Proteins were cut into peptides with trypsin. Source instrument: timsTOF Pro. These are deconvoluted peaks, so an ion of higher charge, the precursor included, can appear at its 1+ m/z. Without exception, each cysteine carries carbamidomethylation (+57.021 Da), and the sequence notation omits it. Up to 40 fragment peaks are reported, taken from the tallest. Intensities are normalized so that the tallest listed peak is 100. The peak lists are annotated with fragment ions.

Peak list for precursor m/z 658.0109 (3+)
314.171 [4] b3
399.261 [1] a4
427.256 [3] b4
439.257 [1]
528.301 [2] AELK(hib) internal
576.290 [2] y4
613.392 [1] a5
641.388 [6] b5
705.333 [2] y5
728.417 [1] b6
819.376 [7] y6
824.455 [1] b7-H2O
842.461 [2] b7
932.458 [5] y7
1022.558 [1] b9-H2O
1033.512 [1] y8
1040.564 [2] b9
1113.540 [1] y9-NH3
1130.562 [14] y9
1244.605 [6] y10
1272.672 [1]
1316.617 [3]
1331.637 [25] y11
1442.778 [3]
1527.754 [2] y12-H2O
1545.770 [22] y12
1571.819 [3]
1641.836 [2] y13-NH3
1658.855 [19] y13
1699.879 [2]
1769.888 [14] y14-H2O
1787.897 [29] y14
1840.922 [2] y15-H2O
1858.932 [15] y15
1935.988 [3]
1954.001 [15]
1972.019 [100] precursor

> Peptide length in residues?
Its length is 16 residues.

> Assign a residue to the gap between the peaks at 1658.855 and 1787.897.
The gap equals 129.042 and corresponds to glutamate (E), which has a residue mass of 129.043.

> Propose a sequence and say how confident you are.
- LAELK(hib)SNPTLNEYHTR	0.90